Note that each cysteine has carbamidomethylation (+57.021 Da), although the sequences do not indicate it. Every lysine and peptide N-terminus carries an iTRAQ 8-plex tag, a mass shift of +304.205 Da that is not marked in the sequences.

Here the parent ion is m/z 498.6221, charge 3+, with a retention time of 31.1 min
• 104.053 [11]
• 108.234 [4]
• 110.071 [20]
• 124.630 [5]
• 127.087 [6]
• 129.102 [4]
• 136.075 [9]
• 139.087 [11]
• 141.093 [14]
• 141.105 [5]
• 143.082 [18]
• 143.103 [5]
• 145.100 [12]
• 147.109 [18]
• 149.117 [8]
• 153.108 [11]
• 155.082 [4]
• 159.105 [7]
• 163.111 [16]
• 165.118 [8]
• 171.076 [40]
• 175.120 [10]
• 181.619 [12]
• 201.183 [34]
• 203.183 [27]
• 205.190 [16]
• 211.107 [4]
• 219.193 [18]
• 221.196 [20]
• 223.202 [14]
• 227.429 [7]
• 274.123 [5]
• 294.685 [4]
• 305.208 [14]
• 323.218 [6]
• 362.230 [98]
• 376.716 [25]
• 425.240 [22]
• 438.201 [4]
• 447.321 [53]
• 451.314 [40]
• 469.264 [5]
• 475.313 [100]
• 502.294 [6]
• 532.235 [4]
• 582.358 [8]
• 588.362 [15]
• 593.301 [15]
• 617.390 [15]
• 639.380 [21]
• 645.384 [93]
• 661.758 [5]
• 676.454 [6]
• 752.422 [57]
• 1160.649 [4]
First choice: GLP(ox)GPP(ox)GMK, probability 0.90
Elemental formula: C52[13C]14H112N16[15N]2O18S
Calculated mass: 1492.8533 Da
Precursor mass error: -5.9 ppm
Cleavages seen: 8 of 8
Order taken from the database: none
Peak identities: imm. M 104.053; internal GP-CO 127.087; internal P(ox)G-CO 143.082; internal GP 155.082; internal P(ox)G 171.076; internal PP(ox) 211.107; whole tag 305.208; b(1) 362.230; y(4)^2+ 376.716; y(5)^2+ 425.240; a(2) 447.321; y(1) 451.314; b(2) 475.313; y(2) 582.358; b(3) 588.362; a(4) 617.390; y(3) 639.380; b(4) 645.384; y(4) 752.422

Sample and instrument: The specimen is from Capra hircus. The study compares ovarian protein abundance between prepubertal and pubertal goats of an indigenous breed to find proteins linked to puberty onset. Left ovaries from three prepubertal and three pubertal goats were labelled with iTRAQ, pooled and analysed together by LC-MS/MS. Recorded for this sample: strain: Anhui white goat; material: ovary; itraq mix: prepubertal and pubertal ovaries. Proteolysis: trypsin. Instrument = Q Exactive HF.